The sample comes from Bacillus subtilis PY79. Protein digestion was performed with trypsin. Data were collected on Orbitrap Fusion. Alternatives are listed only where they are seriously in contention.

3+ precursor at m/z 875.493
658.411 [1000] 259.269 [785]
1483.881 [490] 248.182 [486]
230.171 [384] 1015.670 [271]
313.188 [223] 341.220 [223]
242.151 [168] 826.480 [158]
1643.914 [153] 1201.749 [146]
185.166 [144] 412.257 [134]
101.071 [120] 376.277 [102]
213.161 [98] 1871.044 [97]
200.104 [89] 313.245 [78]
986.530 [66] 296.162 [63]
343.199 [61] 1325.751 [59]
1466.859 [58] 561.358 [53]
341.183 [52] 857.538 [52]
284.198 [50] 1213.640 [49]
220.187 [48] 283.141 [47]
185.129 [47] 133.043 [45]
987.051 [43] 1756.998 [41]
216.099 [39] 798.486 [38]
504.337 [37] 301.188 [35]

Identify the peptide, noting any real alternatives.
VLQALQTGGLC(+57.02)PANWK(+229.16)PGQK(+229.16) 99%

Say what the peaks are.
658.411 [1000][y4] 259.269 [785][unassigned]
1483.881 [490][y9] 248.182 [486][unassigned]
230.171 [384][whole tag] 1015.670 [271][y5]
313.188 [223][int. LQA] 341.220 [223][b3]
242.151 [168][int. LQ] 826.480 [158][int. PANWK(+229.16)]
1643.914 [153][y10] 1201.749 [146][y6]
185.166 [144][a2] 412.257 [134][b4]
101.071 [120][Q immonium] 376.277 [102][y1]
213.161 [98][b2] 1871.044 [97][y13]
200.104 [89][int. QA] 313.245 [78][unassigned]
986.530 [66][unassigned] 296.162 [63][unassigned]
343.199 [61][int. LQT] 1325.751 [59][unassigned]
1466.859 [58][y9-NH3] 561.358 [53][y3]
341.183 [52][unassigned] 857.538 [52][unassigned]
284.198 [50][unassigned] 1213.640 [49][unassigned]
220.187 [48][unassigned] 283.141 [47][int. PAN]
185.129 [47][int. AL] 133.043 [45][C(cam) immonium]
987.051 [43][unassigned] 1756.998 [41][y11]
216.099 [39][int. TGG] 798.486 [38][unassigned]
504.337 [37][y2] 301.188 [35][unassigned]

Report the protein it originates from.
Putative peroxiredoxin YkuU (ykuU, O34564), residues 159 to 178.

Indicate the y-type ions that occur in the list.
y1, y2, y3, y4, y5, y6, y9, y10, y11 and y13.

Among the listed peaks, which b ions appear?
b2, b3 and b4.